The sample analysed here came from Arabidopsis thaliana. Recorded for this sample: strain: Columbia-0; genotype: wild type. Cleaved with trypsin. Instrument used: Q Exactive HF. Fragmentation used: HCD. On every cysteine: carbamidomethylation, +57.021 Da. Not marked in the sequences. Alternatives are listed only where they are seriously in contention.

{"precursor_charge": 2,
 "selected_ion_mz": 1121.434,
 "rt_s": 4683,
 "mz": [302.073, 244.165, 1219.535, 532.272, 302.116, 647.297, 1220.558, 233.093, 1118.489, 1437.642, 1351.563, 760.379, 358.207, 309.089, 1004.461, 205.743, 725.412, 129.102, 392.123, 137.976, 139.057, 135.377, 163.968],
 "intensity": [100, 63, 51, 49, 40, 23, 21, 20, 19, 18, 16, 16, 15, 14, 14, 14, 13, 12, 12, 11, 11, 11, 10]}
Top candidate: YMTM(+15.99)M(+15.99)DSMTNDELDSSNPK
Confidence: less likely
Next best: YM(+15.99)TM(+15.99)MDSMTNDELDSSNPK (less likely); YM(+15.99)TMM(+15.99)DSMTNDELDSSNPK (less likely); YMTM(+15.99)MDSM(+15.99)TNDELDSSNPK (less likely)
The peaks do not settle the modification site.
Matched peaks, taking the likeliest candidate:
mz,ion
129.102,y1-H2O
233.093,MT internal
244.165,y2
358.207,y3
532.272,y5
647.297,y6
760.379,y7
1004.461,y9
1118.489,y10
1219.535,y11